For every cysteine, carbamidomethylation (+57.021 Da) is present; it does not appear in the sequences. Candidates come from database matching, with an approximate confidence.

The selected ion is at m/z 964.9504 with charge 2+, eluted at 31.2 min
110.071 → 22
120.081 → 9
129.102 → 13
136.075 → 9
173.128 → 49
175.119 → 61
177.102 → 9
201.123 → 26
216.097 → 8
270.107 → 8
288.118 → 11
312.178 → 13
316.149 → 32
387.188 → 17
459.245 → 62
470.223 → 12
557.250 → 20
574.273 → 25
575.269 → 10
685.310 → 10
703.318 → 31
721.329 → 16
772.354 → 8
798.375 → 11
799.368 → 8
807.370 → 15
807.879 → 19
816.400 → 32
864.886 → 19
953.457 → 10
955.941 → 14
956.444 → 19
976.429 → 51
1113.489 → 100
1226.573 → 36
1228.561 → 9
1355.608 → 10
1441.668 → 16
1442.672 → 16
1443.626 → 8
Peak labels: {"immonium H": 110.07, "immonium F": 120.08, "a2": 173.13, "y1": 175.12, "b2": 201.12, "internal SQ": 216.10, "internal DAT-18": 270.11, "internal DAT": 288.12, "y2": 312.18, "b3": 316.15, "b4": 387.19, "y3": 459.25, "b5-18": 470.22, "b10^2": 557.25, "y4": 574.27, "b6": 575.27, "b7-18": 685.31, "b7": 703.32, "y11^2": 721.33, "y6-18": 798.38, "b8-17": 799.37, "y13^2": 807.37, "y13^2 13C": 807.88, "b8": 816.40, "y14^2": 864.89, "b9": 953.46, "parent-18^2": 955.94, "parent-17^2": 956.44, "y7": 976.43, "b10": 1113.49, "b11": 1226.57, "b12": 1355.61, "y11": 1441.67, "y11 13C": 1442.67}
Leading candidate: TVDATSQIHCIEDFHR
Chance of being right: 0.99
Mods: only the fixed ones
Error: +0.8 ppm
Cleavages seen: 14 of 15
Protein match: Thyroid receptor-interacting protein 6 (TRIP6, Q15654)
Location: 378-393
Precursor neutral mass: 1927.886 Da
Stretches of unproven order: T1-V2

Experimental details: The sample analysed here came from Homo sapiens. The sample: run type: fraction series; strain: MHCC97H; material: cells; health: hepatocellular carcinoma; method: Q Exactive, data-dependent LC-MS/MS. The experiment used HCD for fragmentation.